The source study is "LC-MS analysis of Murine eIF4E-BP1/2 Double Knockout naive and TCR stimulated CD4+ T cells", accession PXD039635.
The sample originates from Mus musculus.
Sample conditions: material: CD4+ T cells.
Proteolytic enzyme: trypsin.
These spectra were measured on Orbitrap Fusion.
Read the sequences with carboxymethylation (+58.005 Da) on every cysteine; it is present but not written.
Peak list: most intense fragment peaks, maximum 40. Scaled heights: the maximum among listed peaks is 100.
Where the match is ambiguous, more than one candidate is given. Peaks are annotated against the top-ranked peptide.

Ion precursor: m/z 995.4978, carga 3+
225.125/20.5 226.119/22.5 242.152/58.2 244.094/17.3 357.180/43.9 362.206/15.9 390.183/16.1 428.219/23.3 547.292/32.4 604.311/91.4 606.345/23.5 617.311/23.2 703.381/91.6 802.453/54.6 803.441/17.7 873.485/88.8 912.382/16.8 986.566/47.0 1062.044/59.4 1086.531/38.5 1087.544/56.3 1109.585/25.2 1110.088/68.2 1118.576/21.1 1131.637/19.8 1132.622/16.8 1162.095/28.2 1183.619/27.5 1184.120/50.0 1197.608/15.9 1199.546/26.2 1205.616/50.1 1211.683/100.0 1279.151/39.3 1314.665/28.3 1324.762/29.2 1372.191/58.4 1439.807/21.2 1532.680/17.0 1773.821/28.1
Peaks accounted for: 362.206 [y4] | 547.292 [y6] | 604.311 [y7] | 703.381 [y8] | 802.453 [y9] | 873.485 [y10] | 986.566 [y11] | 1211.683 [y13] | 606.345 [y13++] | 1324.762 [y14] | 1439.807 [y15] | 1062.044 [y21++] | 1118.576 [y22++] | 1162.095 [y23++] | 1205.616 [y24++] | 1279.151 [y25++] | 1314.665 [y26++] | 1372.191 [y27++] | 242.152 [b2] | 357.180 [b3] | 428.219 [b4] | 1773.821 [b16] | 1109.585 [y22-H2O++] | 225.125 [b2-NH3] | 226.119 [int PQ] | 244.094 [int QD]
Interpretation: LQDAFSSIGQSCHLDLPQIAVVGGQSAGK
Probability: 99%
Calculated monoisotopic mass: 2983.4709 Da | Protein: Dynamin-2 (Dnm2, P39054) | Order not shown by the fragments: L1-Q2, G9-L14, P17-Q18, G24-Q25, S26-K29